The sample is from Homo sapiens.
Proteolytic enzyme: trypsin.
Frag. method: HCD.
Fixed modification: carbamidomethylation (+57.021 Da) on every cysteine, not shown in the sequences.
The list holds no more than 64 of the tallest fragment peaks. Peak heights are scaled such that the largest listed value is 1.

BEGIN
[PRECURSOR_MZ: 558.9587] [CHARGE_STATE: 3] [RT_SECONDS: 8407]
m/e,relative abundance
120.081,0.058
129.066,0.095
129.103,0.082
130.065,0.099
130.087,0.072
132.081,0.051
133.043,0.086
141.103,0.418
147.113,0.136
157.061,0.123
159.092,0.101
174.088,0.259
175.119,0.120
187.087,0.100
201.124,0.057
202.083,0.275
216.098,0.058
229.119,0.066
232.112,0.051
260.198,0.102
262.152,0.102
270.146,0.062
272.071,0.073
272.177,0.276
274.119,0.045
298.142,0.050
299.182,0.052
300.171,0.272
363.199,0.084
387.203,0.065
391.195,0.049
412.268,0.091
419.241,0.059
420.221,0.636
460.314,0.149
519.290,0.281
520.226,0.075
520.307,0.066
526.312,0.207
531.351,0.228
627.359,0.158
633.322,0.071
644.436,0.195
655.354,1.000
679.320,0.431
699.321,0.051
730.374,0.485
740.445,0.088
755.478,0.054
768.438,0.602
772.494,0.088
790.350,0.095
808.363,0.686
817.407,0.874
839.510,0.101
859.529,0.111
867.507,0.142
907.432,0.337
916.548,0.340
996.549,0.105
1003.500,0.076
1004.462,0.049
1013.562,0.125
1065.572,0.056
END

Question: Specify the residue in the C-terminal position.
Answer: Residue: arginine (R).

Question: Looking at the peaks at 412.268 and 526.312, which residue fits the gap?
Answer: gap=114.044; residue=asparagine (N); residue mass=114.043

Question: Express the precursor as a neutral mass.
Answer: First m/z − 1.00728, then × 3: 1673.854 Da.

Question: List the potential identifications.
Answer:
1) RAALNELVECVGSTR (prob. 0.99)

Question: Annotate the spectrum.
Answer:
- 175.119: y1
- 363.199: y3
- 420.221: y4
- 519.290: y5
- 679.320: y6
- 808.363: y7
- 907.432: y8
- 299.182: b3
- 412.268: b4
- 526.312: b5
- 655.354: b6
- 768.438: b7
- 867.507: b8
- 996.549: b9
- 790.350: y7-H2O
- 627.359: a6
- 740.445: a7
- 839.510: a8
- 201.124: int. VE-CO
- 229.119: int. VE
- 133.043: imm. C(cam)

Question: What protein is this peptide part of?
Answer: Serine/threonine-protein phosphatase 2A 56 kDa regulatory subunit beta isoform (PPP2R5B, Q15173), residues 104 to 118.

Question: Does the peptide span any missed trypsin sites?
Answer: The peptide has 1, after R1.

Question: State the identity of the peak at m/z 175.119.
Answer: Peak at m/z 175.119, assigned y1: the last residue (R), charge 1+.

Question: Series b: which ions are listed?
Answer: b3, b4, b5, b6, b7, b8 and b9.